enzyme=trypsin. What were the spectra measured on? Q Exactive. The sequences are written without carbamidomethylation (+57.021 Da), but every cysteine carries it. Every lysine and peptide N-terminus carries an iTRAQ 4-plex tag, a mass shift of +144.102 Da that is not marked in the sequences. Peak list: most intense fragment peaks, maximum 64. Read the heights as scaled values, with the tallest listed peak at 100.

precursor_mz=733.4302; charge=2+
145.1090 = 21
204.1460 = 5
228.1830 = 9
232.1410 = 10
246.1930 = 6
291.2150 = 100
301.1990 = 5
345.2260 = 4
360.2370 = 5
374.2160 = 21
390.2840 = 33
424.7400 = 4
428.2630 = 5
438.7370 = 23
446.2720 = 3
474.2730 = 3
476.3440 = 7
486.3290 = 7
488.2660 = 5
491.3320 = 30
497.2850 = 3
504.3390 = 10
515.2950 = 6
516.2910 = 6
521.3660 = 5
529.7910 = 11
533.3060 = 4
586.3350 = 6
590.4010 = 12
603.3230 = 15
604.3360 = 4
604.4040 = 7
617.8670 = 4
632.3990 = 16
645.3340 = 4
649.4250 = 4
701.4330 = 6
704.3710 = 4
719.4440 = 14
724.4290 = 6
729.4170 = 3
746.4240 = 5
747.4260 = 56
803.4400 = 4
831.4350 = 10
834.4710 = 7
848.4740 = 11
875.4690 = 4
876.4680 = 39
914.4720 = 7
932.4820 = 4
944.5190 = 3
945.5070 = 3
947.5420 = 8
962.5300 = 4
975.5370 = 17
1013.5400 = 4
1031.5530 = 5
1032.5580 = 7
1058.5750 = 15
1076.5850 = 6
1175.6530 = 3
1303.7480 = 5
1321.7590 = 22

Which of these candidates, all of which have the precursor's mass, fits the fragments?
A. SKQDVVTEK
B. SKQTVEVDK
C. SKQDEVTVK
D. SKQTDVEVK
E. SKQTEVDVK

C
The counts of b and y ions that match are 11 for A, 8 for B, 18 for C, 14 for D and 10 for E.

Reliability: 99%
Peak annotations: 145.1090 [tag ion], 204.1460 [a1], 232.1410 [b1], 291.2150 [y1], 374.2160 [b4++], 390.2840 [y2], 438.7370 [b5++], 476.3440 [a2], 486.3290 [b2-H2O], 491.3320 [y3], 504.3390 [b2], 516.2910 [KQD internal], 529.7910 [b7-H2O++], 590.4010 [y4], 604.4040 [a3], 617.8670 [y8++], 632.3990 [b3], 645.3340 [KQDE internal], 701.4330 [y5-H2O], 719.4440 [y5], 724.4290 [precursor-H2O++], 729.4170 [b4-H2O], 747.4260 [b4], 834.4710 [y6], 848.4740 [a5], 876.4680 [b5], 944.5190 [y7-H2O], 945.5070 [y7-NH3], 947.5420 [a6], 962.5300 [y7], 975.5370 [b6], 1058.5750 [b7-H2O], 1076.5850 [b7], 1175.6530 [b8]